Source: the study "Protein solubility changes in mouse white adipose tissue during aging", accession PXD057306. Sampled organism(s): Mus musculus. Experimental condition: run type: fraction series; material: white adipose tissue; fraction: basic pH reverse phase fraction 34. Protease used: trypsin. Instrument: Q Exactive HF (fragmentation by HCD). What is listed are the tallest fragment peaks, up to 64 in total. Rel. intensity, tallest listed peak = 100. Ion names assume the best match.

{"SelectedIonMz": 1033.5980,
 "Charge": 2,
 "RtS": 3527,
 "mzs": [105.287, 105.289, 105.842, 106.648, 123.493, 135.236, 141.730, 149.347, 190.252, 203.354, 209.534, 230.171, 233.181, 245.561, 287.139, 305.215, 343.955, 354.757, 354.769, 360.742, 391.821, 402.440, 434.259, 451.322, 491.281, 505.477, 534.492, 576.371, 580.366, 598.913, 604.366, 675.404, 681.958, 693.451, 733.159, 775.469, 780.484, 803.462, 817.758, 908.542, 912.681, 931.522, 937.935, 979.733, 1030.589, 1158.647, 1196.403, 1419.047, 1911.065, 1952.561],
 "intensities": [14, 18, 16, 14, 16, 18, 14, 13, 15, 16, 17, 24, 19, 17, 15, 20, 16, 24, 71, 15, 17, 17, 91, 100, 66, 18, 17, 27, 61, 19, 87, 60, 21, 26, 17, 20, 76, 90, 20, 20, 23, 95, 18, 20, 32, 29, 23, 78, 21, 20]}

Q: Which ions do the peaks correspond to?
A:
ion	m/z
y1 +K[TMTpro]	451.32
y2 +E	580.37
y3 +L	693.45
y4 +S	780.48
y5 +Q	908.54
b1 +[TMTpro]-E	434.26
b2 +G	491.28
b3 +L	604.37
b4 +A	675.40
b5 +Q	803.46
b6 +Q	931.52
b7 +V	1030.59
b8 +Q	1158.65
a3	576.37
a5	775.47
whole tag	305.22

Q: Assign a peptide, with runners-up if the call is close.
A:
* [TMTpro]-EGLAQQVQQSLEK[TMTpro] (very strong, 99%)

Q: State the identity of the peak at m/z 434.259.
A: Peak at m/z 434.259, assigned b1: the first residue (E), charge 1+.